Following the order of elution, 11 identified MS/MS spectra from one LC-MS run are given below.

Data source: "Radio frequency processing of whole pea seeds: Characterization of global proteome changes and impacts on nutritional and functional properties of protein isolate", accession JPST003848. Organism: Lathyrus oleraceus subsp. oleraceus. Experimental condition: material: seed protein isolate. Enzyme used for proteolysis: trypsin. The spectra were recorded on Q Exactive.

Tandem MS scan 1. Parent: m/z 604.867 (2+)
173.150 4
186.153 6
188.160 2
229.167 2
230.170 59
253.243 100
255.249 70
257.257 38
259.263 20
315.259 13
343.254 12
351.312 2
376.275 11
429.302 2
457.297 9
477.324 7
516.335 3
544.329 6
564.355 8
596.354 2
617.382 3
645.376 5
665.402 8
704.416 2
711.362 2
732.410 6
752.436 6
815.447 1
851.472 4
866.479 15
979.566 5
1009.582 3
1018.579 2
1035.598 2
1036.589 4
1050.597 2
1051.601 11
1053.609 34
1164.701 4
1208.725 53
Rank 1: [TMT6plex]-INSTSTK[TMT6plex]
Confidence: confident
PTMs: a TMT 6/10/11-plex tag on the N-terminus and a TMT 6/10/11-plex tag on K7
Neutral mass: 1207.719 Da
Fragment ions: whole tag (230.170) | a_1 (315.259) | b_1 (343.254) | y_1 (376.275) | a_2 (429.302) | b_2 (457.297) | y_2 (477.324) | a_3 (516.335) | b_3 (544.329) | y_3 (564.355) | prec-NH3²⁺ (596.354) | a_4 (617.382) | b_4 (645.376) | y_4 (665.402) | a_5 (704.416) | b_5 (732.410) | y_5 (752.436) | b_6-H2O (815.447) | y_6 (866.479) | prec (1208.725)

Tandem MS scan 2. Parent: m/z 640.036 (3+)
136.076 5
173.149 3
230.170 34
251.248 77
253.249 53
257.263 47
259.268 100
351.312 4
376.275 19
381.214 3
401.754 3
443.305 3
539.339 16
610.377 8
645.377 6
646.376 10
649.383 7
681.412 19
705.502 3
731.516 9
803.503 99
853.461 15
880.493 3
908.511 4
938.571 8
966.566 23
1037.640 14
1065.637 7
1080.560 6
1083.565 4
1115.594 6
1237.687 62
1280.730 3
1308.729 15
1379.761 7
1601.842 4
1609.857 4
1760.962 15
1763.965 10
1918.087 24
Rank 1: [TMT6plex]-TK[TMT6plex]DYVGDAAYK[TMT6plex]
Confidence: confident
PTMs: a TMT 6/10/11-plex tag on the N-terminus, a TMT 6/10/11-plex tag on K2 and a TMT 6/10/11-plex tag on K11
Neutral mass: 1917.086 Da
Fragment ions: Imm-Y (136.076) | whole tag (230.170) | y_1 (376.275) | y_2 (539.339) | y_3 (610.377) | y_4 (681.412) | b_3 (803.503) | y_6 (853.461) | a_4 (938.571) | b_4 (966.566) | a_5 (1037.640) | b_5 (1065.637) | y_8 (1115.594) | b_7 (1237.687) | a_8 (1280.730) | b_8 (1308.729) | b_9 (1379.761) | prec (1918.087)

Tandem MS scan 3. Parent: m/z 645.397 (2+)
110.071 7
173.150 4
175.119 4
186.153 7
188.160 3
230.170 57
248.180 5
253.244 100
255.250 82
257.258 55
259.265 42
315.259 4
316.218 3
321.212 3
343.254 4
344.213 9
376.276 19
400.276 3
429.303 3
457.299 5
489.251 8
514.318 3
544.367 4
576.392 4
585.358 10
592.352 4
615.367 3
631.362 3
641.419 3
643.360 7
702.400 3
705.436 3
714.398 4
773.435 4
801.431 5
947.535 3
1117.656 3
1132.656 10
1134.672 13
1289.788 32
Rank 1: [TMT6plex]-LGNEASIK[TMT6plex]
Confidence: fairly confident
PTMs: a TMT 6/10/11-plex tag on the N-terminus and a TMT 6/10/11-plex tag on K8
Neutral mass: 1288.779 Da
Fragment ions: whole tag (230.170) | a_1 (315.259) | b_1 (343.254) | y_1 (376.276) | b_2 (400.276) | b_3 (514.318) | y_3 (576.392) | a_4 (615.367) | b_4 (643.360) | b_5 (714.398) | a_6 (773.435) | b_6 (801.431) | y_7 (947.535) | prec (1289.788)

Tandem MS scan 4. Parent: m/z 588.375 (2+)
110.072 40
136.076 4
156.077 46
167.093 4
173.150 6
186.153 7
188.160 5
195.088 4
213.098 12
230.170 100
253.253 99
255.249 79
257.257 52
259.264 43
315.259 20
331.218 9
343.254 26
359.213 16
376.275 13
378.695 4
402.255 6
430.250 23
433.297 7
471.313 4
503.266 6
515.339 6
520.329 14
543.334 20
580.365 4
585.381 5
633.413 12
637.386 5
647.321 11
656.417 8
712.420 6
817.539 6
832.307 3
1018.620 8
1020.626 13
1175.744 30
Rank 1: [TMT6plex]-EAILSGK[TMT6plex]
Confidence: confident
PTMs: a TMT 6/10/11-plex tag on the N-terminus and a TMT 6/10/11-plex tag on K7
Neutral mass: 1174.735 Da
Fragment ions: whole tag (230.170) | a_1 (331.218) | b_1 (359.213) | y_1 (376.275) | a_2 (402.255) | b_2 (430.250) | y_2 (433.297) | a_3 (515.339) | y_3 (520.329) | b_3 (543.334) | y_4 (633.413) | b_4 (656.417) | y_6 (817.539) | prec (1175.744)

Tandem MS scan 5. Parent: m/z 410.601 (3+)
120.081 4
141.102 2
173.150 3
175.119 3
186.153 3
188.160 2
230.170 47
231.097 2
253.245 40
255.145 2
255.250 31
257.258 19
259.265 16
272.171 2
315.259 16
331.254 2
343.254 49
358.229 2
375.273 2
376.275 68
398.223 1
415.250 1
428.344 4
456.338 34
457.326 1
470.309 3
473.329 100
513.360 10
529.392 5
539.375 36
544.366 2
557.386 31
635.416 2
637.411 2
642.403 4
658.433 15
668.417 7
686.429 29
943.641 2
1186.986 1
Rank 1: [TMT6plex]-LLTEAPK[TMT6plex]
Confidence: confident
PTMs: a TMT 6/10/11-plex tag on the N-terminus and a TMT 6/10/11-plex tag on K7
Neutral mass: 1228.781 Da
Fragment ions: whole tag (230.170) | internal TE (231.097) | a_1 (315.259) | b_1 (343.254) | y_1 (376.275) | a_2 (428.344) | b_2 (456.338) | y_2 (473.329) | a_3 (529.392) | b_3-H2O (539.375) | y_3 (544.366) | b_3 (557.386) | a_4 (658.433) | b_4-H2O (668.417) | b_4 (686.429)

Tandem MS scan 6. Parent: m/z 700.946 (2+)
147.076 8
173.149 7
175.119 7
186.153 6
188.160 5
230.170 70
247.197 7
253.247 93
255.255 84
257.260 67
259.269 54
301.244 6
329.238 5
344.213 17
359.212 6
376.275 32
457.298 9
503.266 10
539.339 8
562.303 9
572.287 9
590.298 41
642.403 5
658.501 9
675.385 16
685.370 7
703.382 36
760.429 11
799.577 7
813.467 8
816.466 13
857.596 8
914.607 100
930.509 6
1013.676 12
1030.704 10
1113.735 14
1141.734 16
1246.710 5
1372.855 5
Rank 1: [TMT6plex]-K[TMT6plex]VIDVQIQ
Confidence: fairly confident
PTMs: a TMT 6/10/11-plex tag on the N-terminus and a TMT 6/10/11-plex tag on K1
Neutral mass: 1399.877 Da
Fragment ions: y_1 (147.076) | whole tag (230.170) | a_2 (658.501) | b_3 (799.577) | b_4 (914.607) | b_5 (1013.676) | a_6 (1113.735) | b_6 (1141.734)

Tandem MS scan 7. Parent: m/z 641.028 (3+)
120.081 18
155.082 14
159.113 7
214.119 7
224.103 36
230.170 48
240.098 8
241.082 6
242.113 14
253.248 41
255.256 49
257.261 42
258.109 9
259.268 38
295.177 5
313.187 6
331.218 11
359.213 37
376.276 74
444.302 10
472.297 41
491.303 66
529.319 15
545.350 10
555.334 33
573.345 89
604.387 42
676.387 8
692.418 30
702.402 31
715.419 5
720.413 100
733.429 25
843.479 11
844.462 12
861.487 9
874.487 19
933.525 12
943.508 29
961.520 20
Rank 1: [TMT6plex]-ELTFPGSVQEIDK[TMT6plex]
Confidence: confident
PTMs: a TMT 6/10/11-plex tag on the N-terminus and a TMT 6/10/11-plex tag on K13
Neutral mass: 1920.062 Da
Fragment ions: Imm-F (120.081) | internal PG (155.082) | internal PGS-H2O (224.103) | whole tag (230.170) | internal QE-H2O (240.098) | internal PGS (242.113) | internal QE (258.109) | a_1 (331.218) | b_1 (359.213) | y_1 (376.276) | a_2 (444.302) | b_2 (472.297) | y_2 (491.303) | a_3 (545.350) | b_3-H2O (555.334) | b_3 (573.345) | y_3 (604.387) | a_4 (692.418) | b_4-H2O (702.402) | y_4-H2O (715.419) | b_4 (720.413) | y_4 (733.429) | y_5-H2O (843.479) | y_5-NH3 (844.462) | y_5 (861.487) | b_6 (874.487) | a_7 (933.525) | b_7-H2O (943.508) | b_7 (961.520)

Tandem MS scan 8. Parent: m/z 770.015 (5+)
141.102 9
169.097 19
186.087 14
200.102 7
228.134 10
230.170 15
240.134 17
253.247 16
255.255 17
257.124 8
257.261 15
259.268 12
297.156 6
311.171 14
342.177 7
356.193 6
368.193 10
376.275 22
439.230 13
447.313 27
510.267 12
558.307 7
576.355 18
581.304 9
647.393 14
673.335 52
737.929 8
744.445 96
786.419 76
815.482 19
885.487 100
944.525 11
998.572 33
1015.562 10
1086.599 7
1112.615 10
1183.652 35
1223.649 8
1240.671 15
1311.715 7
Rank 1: [TMT6plex]-NVDDLVLNAGAAGGAAVVSAGGAAPAAAGAAAAEAPAEAK[TMT6plex]
Confidence: fairly confident
PTMs: a TMT 6/10/11-plex tag on the N-terminus and a TMT 6/10/11-plex tag on K40
Neutral mass: 3845.039 Da
Fragment ions: internal AP-CO (141.102) | internal AP (169.097) | internal NA (186.087) | internal AGA (200.102) | internal LN (228.134) | whole tag (230.170) | internal AAP (240.134) | internal GAAG (257.124) | internal GAAP (297.156) | internal AAPA (311.171) | internal LNAG (356.193) | internal PAAAG (368.193) | y_1 (376.275) | internal PAAAGA (439.230) | y_2 (447.313) | b_3 (558.307) | y_3 (576.355) | y_4 (647.393) | b_4 (673.335) | y_5 (744.445) | b_5 (786.419) | y_6 (815.482) | b_6 (885.487) | y_7 (944.525) | b_7 (998.572) | y_8 (1015.562) | y_9 (1086.599) | b_8 (1112.615) | b_9 (1183.652) | b_10-NH3 (1223.649) | b_10 (1240.671) | b_11 (1311.715)

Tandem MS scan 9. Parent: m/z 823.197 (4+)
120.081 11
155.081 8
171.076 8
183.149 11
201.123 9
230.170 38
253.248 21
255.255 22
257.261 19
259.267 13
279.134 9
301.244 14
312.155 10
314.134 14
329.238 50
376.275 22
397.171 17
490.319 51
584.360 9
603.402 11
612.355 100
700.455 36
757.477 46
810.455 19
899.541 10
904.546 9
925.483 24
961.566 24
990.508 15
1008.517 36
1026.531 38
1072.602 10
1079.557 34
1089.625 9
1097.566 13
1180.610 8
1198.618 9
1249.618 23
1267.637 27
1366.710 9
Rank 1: [TMT6plex]-VPGEPTDTATSVVETVTSTVQGFGPINK[TMT6plex]
Confidence: confident
PTMs: a TMT 6/10/11-plex tag on the N-terminus and a TMT 6/10/11-plex tag on K28
Neutral mass: 3288.759 Da
Fragment ions: Imm-F (120.081) | internal PG (155.081) | internal TV (201.123) | whole tag (230.170) | a_1 (301.244) | internal PTD (314.134) | b_1 (329.238) | y_1 (376.275) | y_2 (490.319) | a_4 (584.360) | y_3 (603.402) | b_4 (612.355) | y_4 (700.455) | y_5 (757.477) | b_6 (810.455) | y_6 (904.546) | b_7 (925.483) | y_7 (961.566) | b_8-H2O (1008.517) | b_8 (1026.531) | y_8-NH3 (1072.602) | b_9-H2O (1079.557) | y_8 (1089.625) | b_9 (1097.566) | b_10-H2O (1180.610) | b_10 (1198.618) | b_11-H2O (1267.637) | b_12-H2O (1366.710)

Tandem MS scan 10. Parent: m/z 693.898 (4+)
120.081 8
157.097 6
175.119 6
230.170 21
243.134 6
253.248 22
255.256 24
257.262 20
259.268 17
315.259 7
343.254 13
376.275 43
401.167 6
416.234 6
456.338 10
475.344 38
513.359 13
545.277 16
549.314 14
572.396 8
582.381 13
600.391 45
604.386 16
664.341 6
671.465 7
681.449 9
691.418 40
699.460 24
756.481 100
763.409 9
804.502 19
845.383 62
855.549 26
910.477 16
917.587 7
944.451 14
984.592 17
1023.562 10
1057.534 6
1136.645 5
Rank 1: [TMT6plex]-ILGSVGVEAEDSNIELLLSEVK[TMT6plex]
Confidence: confident
PTMs: a TMT 6/10/11-plex tag on the N-terminus and a TMT 6/10/11-plex tag on K22
Neutral mass: 2771.563 Da
Fragment ions: internal VG (157.097) | whole tag (230.170) | internal IE (243.134) | a_1 (315.259) | b_1 (343.254) | y_1 (376.275) | b_2 (456.338) | y_2 (475.344) | b_3 (513.359) | a_4 (572.396) | b_4-H2O (582.381) | b_4 (600.391) | y_3 (604.386) | a_5 (671.465) | b_5-H2O (681.449) | y_4 (691.418) | b_5 (699.460) | b_6 (756.481) | y_5 (804.502) | b_7 (855.549) | y_6 (917.587) | b_8 (984.592)
Probable co-eluting peptide: [TMT6plex]-DAEGQDVLLFVDNIFR [z=3] - y_1 (175.119) | b_2 (416.234) | b_3 (545.277) | y_4 (549.314) | y_5 (664.341) | y_6 (763.409) | b_6 (845.383) | y_7 (910.477) | b_7 (944.451) | y_8 (1023.562) | b_8 (1057.534) | y_9 (1136.645)

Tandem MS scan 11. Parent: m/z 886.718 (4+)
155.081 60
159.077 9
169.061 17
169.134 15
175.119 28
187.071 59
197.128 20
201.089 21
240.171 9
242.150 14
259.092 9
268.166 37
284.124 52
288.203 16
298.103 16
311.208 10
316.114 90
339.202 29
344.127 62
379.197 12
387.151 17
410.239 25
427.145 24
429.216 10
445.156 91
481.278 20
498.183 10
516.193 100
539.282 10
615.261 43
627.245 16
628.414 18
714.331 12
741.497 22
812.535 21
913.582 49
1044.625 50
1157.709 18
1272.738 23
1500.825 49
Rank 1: [Acetyl]-SGEEAVVVAEPVAAAAPGIPGEPMDIMTALQLVLR
Confidence: fairly confident
PTMs: acetylation on the N-terminus
Neutral mass: 3542.843 Da
Fragment ions: internal PG (155.081) | a_2 (159.077) | b_2-H2O (169.061) | internal PV-CO (169.134) | y_1 (175.119) | b_2 (187.071) | internal PV (197.128) | internal LQ (242.150) | internal EE (259.092) | internal PVA (268.166) | internal PGE (284.124) | y_2 (288.203) | b_3-H2O (298.103) | b_3 (316.114) | internal PVAA (339.202) | internal PMD (344.127) | internal GEEA (387.151) | internal PVAAA (410.239) | b_4-H2O (427.145) | b_4 (445.156) | internal PVAAAA (481.278) | b_5-H2O (498.183) | b_5 (516.193) | b_6 (615.261) | internal PGEPMD (627.245) | y_5 (628.414) | b_7 (714.331) | y_6 (741.497) | y_7 (812.535) | y_8 (913.582) | y_9 (1044.625) | y_10 (1157.709) | y_11 (1272.738) | y_13 (1500.825)